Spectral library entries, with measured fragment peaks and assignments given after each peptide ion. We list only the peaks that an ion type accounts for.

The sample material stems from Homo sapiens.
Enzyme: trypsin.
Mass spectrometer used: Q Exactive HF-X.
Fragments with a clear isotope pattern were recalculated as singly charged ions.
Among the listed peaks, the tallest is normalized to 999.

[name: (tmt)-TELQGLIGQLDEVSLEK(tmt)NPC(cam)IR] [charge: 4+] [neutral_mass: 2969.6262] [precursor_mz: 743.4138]
mz:133.043; rel:74; ann:immonium C(cam)
mz:175.119; rel:127; ann:y1
mz:186.087; rel:140; ann:int QG
mz:230.170; rel:309; ann:intact tag
mz:460.260; rel:159; ann:b2
mz:545.286; rel:96; ann:y4
mz:573.346; rel:140; ann:b3
mz:701.403; rel:234; ann:b4
mz:758.425; rel:999; ann:b5
mz:843.514; rel:153; ann:a6
mz:871.509; rel:533; ann:b6
mz:984.593; rel:98; ann:b7
mz:1016.586; rel:113; ann:y6
mz:1258.714; rel:85; ann:y8
mz:1345.744; rel:344; ann:y9
mz:1444.814; rel:215; ann:y10
mz:1555.848; rel:74; ann:y11-18
mz:1573.858; rel:322; ann:y11
mz:1688.883; rel:580; ann:y12
mz:1801.970; rel:262; ann:y13
mz:1913.001; rel:87; ann:y14-17
mz:1970.027; rel:79; ann:y15-17
mz:1987.047; rel:520; ann:y15
mz:2100.134; rel:166; ann:y16
Estimated probability: 0.99

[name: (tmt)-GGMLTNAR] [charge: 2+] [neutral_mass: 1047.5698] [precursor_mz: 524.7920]
mz:112.087; rel:72; ann:immonium R-17
mz:158.092; rel:138; ann:y1-17
mz:175.119; rel:451; ann:y1
mz:229.129; rel:53; ann:y2-17
mz:230.170; rel:375; ann:intact tag
mz:246.156; rel:36; ann:y2
mz:343.172; rel:46; ann:y3-17
mz:344.212; rel:41; ann:b2
mz:447.259; rel:55; ann:a3
mz:475.253; rel:231; ann:b3
mz:588.337; rel:182; ann:b4
mz:671.374; rel:48; ann:b5-18
mz:689.385; rel:105; ann:b5
mz:803.427; rel:101; ann:b6
mz:1048.576; rel:999; ann:precursor
Estimated probability: 0.99